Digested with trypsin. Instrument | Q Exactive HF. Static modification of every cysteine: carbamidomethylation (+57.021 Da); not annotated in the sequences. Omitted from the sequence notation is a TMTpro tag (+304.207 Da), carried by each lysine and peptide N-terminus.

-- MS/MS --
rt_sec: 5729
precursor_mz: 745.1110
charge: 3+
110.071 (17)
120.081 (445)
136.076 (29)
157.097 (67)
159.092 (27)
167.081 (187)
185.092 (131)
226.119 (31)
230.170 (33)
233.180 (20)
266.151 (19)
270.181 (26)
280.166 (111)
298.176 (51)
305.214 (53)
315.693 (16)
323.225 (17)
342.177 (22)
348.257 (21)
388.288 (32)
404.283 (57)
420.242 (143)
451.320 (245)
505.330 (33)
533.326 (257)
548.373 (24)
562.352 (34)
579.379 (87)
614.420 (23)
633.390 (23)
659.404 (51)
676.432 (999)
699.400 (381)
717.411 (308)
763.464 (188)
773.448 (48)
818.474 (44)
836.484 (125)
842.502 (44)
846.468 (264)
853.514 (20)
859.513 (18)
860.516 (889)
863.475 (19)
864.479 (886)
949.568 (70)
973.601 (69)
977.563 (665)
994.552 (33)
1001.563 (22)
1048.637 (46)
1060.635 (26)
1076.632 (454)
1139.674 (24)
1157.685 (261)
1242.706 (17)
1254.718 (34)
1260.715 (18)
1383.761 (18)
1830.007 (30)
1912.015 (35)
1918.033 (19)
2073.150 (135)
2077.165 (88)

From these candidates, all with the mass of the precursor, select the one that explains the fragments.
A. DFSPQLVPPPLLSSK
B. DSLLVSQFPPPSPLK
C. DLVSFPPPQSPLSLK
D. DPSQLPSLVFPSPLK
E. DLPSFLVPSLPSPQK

Candidate E: DLPSFLVPSLPSPQK.

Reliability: very strong, 99%
Assigned peaks:
120.081 immonium F
157.097 int PS-CO
167.081 int PS-H2O
185.092 int PS
226.119 int PQ
280.166 int LPS-H2O
298.176 int LPS
305.214 tag ion
420.242 b1
451.320 y1
505.330 a2
533.326 b2
562.352 y2-NH3
579.379 y2
659.404 y3-NH3
676.432 y3
699.400 b4-H2O
717.411 b4
763.464 y4
836.484 a5
842.502 y5-H2O
846.468 b5-H2O
860.516 y5
864.479 b5
949.568 a6
973.601 y6
977.563 b6
1048.637 a7
1060.635 y7
1076.632 b7
1139.674 y8-H2O
1157.685 y8
1242.706 b9-H2O
1260.715 b9